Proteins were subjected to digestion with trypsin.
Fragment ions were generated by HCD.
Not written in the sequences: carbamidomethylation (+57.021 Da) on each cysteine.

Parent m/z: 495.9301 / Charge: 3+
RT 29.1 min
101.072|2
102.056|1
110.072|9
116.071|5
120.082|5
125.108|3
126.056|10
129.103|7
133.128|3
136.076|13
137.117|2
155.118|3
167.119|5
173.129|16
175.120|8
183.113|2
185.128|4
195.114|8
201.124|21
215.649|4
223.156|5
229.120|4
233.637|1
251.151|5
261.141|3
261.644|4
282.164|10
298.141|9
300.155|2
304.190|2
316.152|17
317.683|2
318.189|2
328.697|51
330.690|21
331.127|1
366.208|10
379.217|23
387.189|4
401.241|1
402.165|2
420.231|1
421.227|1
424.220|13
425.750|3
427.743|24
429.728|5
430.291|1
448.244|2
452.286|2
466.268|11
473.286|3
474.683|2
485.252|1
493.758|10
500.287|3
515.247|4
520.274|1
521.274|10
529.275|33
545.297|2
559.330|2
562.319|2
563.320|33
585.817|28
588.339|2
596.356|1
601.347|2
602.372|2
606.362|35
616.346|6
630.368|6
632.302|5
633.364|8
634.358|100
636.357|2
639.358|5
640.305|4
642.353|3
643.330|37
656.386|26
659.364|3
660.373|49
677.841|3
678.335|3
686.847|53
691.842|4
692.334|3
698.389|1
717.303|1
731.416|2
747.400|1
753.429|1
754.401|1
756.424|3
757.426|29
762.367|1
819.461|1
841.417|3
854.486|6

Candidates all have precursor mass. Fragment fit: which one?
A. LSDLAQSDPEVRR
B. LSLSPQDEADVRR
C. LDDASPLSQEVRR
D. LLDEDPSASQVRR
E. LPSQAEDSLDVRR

A; LSDLAQSDPEVRR.

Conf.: confident
Marked peaks: 686.847: y12++; 328.697: y5++; 643.330: y11++; 529.275: y9++; 585.817: y10++; 656.386: y5; 201.124: b2; 316.152: b3; 173.129: a2; 493.758: y8++; 298.141: b3-H2O; 175.120: y1; 429.728: y7++; 639.358: y5-NH3; 215.649: y3++; 387.189: int SDLA; 678.335: y12-NH3++; 841.417: y7-NH3; 677.841: y12-H2O++; 183.113: b2-H2O; 300.155: int DLA; 559.330: y4; 402.165: int AQSD; 101.072: imm(Q); 520.274: y9-H2O++; 102.056: imm(E); 430.291: y3; 331.127: int QSD